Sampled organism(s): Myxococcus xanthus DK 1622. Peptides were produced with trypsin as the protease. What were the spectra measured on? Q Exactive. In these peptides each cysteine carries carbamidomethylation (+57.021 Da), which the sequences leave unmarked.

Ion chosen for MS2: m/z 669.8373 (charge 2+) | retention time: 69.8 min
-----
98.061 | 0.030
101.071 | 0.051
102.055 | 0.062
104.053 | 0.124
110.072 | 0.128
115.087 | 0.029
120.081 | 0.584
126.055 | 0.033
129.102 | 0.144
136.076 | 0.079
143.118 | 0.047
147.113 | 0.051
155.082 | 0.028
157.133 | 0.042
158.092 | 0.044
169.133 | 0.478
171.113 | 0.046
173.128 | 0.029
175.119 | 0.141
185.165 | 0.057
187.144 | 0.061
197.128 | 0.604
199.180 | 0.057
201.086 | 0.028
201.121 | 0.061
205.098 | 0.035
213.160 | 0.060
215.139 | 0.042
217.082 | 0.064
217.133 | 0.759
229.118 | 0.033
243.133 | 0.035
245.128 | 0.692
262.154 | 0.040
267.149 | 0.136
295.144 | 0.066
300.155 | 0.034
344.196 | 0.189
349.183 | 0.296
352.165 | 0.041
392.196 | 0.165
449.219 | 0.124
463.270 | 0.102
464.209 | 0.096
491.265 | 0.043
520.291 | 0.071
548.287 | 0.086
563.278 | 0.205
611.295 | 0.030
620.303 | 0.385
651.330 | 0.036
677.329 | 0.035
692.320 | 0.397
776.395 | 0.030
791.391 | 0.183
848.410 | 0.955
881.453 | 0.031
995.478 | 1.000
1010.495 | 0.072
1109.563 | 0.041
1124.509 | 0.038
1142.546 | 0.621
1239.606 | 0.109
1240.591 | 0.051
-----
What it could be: {"VPFFGVEVDSSR": "very strong, 99%"}
Chemical formula: C61H91N15O19 | Bond coverage: 11 of 11 | Organism: Myxococcus xanthus
Fragment annotation:
m/z 102.06: immonium E
m/z 120.08: immonium F
m/z 158.09: y(1)-NH3
m/z 169.13: a(2)
m/z 175.12: y(1)
m/z 197.13: b(2)
m/z 201.12: int VE-CO
m/z 205.10: int FG
m/z 217.13: int PF-CO
m/z 229.12: int VE
m/z 245.13: int PF
m/z 262.15: y(2)
m/z 267.15: int FF-CO
m/z 295.14: int FF
m/z 344.20: b(3)
m/z 349.18: y(3)
m/z 352.17: int FFG
m/z 392.20: int PFF
m/z 449.22: int PFFG
m/z 463.27: a(4)
m/z 464.21: y(4)
m/z 491.27: b(4)
m/z 520.29: a(5)
m/z 548.29: b(5)
m/z 563.28: y(5)
m/z 611.30: y(11)-H2O++
m/z 620.30: y(11)++
m/z 677.33: int PFFGVE
m/z 692.32: y(6)
m/z 776.40: b(7)
m/z 791.39: y(7)
m/z 848.41: y(8)
m/z 995.48: y(9)
m/z 1142.55: y(10)
m/z 1239.61: y(11)